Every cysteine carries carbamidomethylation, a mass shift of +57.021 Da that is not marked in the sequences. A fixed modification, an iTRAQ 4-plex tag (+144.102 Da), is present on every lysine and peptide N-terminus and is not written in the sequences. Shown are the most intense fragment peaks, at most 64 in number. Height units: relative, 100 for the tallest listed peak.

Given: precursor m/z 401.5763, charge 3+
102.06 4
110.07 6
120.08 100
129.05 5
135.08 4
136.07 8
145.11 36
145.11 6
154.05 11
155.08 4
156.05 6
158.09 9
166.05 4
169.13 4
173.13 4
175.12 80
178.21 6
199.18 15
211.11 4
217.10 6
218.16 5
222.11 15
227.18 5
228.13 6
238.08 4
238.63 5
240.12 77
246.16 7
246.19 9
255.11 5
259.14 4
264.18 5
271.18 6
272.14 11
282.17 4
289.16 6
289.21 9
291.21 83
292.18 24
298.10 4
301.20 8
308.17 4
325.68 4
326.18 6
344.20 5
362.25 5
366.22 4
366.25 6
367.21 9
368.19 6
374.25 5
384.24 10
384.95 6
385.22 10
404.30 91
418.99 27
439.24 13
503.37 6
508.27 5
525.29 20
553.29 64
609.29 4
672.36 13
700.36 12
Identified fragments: 291.21 is y1 +K; 404.30 is y2 +L; 503.37 is y3 +V; 292.18 is b1 +F; 439.24 is b2 +F; 553.29 is b3 +N; 700.36 is b4 +F; 264.18 is a1; 525.29 is a3; 672.36 is a4; 120.08 is imm. F; 145.11 is whole tag
Possible identities:
1. FFNFVLK - 0.98
Modifications: only the fixed ones
Elemental formula: C56[13C]6H91N11[15N]2O11
Calculated mass: 1201.7103 Da
Precursor error: -2.7 ppm
Bond coverage: 6 of 6
Species: Mus musculus

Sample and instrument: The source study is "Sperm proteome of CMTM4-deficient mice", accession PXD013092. Material from Mus musculus was analysed. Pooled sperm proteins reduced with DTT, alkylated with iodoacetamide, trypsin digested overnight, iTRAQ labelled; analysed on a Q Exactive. Experimental condition: material: sperm; itraq mix: Cmtm4 knockout and wild type. Digested with trypsin. Instrument for these spectra: Q Exactive.